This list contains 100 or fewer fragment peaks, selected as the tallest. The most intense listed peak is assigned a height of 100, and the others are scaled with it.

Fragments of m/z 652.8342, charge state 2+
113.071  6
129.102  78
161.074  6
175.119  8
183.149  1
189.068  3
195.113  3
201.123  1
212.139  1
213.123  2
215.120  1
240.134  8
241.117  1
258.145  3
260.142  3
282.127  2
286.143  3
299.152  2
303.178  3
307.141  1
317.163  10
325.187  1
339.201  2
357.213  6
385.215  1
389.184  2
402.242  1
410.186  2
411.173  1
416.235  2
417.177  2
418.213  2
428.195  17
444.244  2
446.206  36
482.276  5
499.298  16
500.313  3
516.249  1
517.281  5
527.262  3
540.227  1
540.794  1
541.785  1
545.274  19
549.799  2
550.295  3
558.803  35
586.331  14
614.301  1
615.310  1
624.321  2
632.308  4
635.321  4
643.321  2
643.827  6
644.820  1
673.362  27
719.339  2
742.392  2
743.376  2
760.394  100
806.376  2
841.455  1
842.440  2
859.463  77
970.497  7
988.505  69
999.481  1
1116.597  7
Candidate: GMKEVSSSPVQR, confident, 99%
PTMs: none
Formula: C53H93N17O19S
Observed mass: 1303.654 Da
Stretches of unproven order: none
Peaks accounted for: 175.12: y1, 303.18: y2, 402.24: y3, 499.30: y4, 586.33: y5, 673.36: y6, 760.39: y7, 859.46: y8, 988.51: y9, 1116.60: y10, 558.80: y10^2, 624.32: y11^2, 189.07: b2, 317.16: b3, 446.21: b4, 545.27: b5, 632.31: b6, 719.34: b7, 806.38: b8, 385.22: y3-NH3, 482.28: y4-NH3, 841.46: y8-H2O, 842.44: y8-NH3, 970.50: y9-H2O, 549.80: y10-H2O^2, 550.30: y10-NH3^2, 299.15: b3-H2O, 428.20: b4-H2O, 527.26: b5-H2O, 614.30: b6-H2O, 161.07: a2, 418.21: a4, 517.28: a5, 643.83: parent-H2O^2, 240.13: internal KE-H2O, 258.15: internal KE, 260.14: internal MK, 325.19: internal PVQ, 339.20: internal KEV-H2O, 357.21: internal KEV, 389.18: internal MKE, 444.24: internal KEVS

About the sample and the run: Conditions of this sample: run type: standard. Fragmentation by HCD. No biological sample was used; the peptides were synthesised.